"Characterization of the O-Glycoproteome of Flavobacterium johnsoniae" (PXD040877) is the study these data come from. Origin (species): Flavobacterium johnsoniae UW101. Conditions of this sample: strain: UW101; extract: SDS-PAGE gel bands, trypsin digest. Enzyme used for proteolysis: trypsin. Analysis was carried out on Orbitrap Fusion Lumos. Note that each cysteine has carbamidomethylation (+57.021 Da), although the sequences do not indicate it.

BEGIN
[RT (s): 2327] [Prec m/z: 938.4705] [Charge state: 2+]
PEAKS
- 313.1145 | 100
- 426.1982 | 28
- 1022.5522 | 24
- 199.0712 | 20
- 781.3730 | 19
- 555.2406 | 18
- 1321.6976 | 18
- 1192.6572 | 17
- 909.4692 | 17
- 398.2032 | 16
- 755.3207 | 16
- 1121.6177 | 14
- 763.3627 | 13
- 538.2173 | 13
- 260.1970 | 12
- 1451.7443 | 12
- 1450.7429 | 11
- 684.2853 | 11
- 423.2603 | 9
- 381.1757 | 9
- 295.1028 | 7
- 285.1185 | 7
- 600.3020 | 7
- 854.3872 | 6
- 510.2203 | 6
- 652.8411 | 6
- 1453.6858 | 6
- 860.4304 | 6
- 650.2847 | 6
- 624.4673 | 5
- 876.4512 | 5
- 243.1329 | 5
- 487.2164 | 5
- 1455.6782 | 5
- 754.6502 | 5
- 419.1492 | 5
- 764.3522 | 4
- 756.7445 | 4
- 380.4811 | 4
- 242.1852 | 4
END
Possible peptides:
* [+26.0157]-DGNLEEAVLKNEDYIK, 0.90
Precursor error: +0.1 ppm | Organism: Flavobacterium johnsoniae | Residues whose order the peaks leave open: D1-G2, N11-D13, I15-K16
Ion assignments:
b(2): 199.0712
y(2)-H2O: 242.1852
internal-LE: 243.1329
y(2): 260.1970
a(3): 285.1185
b(3)-H2O: 295.1028
b(3): 313.1145
a(4): 398.2032
y(3): 423.2603
b(4): 426.1982
internal-KNED: 487.2164
b(5)-NH3: 538.2173
b(5): 555.2406
y(11)-NH3²⁺: 652.8411
b(6): 684.2853
b(7): 755.3207
y(6)-H2O: 763.3627
y(6)-NH3: 764.3522
y(6): 781.3730
b(8): 854.3872
y(7): 909.4692
y(8): 1022.5522
y(9): 1121.6177
y(10): 1192.6572
y(11): 1321.6976
y(12): 1450.7429
y(12) M+1: 1451.7443
b(13): 1453.6858